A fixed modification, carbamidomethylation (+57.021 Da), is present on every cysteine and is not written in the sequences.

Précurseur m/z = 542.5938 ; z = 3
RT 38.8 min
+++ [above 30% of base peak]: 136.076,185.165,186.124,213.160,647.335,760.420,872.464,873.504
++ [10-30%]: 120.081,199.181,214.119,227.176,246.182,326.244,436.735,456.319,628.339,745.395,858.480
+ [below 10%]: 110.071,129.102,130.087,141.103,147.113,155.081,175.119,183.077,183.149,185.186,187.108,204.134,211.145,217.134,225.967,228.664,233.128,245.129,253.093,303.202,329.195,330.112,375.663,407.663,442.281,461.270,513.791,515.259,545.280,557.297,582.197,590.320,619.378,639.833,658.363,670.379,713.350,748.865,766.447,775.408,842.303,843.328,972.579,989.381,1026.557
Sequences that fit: {"EAM[Oxidation]DHPYFYPIVK": "99%"}
Matched intensity: 18%; Bonds covered: 9 of 12
Peaks accounted for: [(147.113, "y1"), (246.182, "y2"), (456.319, "y4"), (228.664, "y4++"), (619.378, "y5"), (766.447, "y6"), (1026.557, "y8"), (513.791, "y8++"), (639.833, "y10++"), (713.350, "y11++"), (748.865, "y12++"), (129.102, "y1-H2O"), (130.087, "y1-NH3"), (183.077, "b2-H2O"), (330.112, "b3-H2O"), (582.197, "b5-H2O"), (842.303, "b7-H2O"), (989.381, "b8-H2O"), (110.071, "H immonium"), (120.081, "F immonium"), (136.076, "Y immonium")]
Another precursor seems to contribute: LVLLGESAVGK (2+), giving y2 204.134, b2 213.160, y3 303.202, b3 326.244, y5 461.270, y6 590.320, y7 647.335, y8 760.420, y9 873.504, y10 972.579

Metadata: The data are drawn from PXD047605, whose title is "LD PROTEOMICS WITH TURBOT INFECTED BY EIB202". Material from Scophthalmus maximus was analysed. The sample: material: liver lipid droplets; time: 48 hours post-injection; treatment: PBS injection (control). The sample was digested using trypsin. The fragmentation method was HCD, and the measurements were made on Q Exactive HF.